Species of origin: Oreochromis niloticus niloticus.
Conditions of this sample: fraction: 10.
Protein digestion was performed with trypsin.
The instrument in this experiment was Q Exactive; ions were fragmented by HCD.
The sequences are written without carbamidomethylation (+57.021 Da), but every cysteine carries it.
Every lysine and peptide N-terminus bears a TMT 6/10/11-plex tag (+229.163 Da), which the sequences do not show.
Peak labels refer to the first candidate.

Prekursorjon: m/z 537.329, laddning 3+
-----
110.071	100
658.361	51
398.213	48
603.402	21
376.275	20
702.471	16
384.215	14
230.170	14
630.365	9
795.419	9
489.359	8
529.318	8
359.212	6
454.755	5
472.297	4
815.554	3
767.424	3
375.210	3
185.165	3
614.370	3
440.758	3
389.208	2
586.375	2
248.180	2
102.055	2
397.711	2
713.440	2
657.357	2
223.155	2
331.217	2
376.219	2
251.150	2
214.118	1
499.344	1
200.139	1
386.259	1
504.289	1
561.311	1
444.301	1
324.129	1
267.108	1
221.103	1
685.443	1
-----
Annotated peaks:
376.275,y1
489.359,y2
603.402,y3
702.471,y4
815.554,y5
359.212,b1
472.297,b2
529.318,b3
658.361,b4
795.419,b5
398.213,b5^2+
454.755,b6^2+
504.289,b7^2+
561.311,b8^2+
586.375,y3-NH3
685.443,y4-NH3
389.208,b5-H2O^2+
331.217,a1
444.301,a2
630.365,a4
767.424,a5
214.118,internal VN
223.155,internal HL-CO
251.150,internal HL
267.108,internal EH
324.129,internal GEH
102.055,E immonium
110.071,H immonium
230.170,cleaved tag
Suggested sequence: EIGEHLVNIK (confidence 99%)
Modified residues: only the fixed ones
Molecular formula: C67[13C]8H126N16[15N]2O20
Monoisotopic mass: 1608.9605 Da
Intensity explained: 90%
Species: Oreochromis niloticus
Order not fixed by the main ion series: none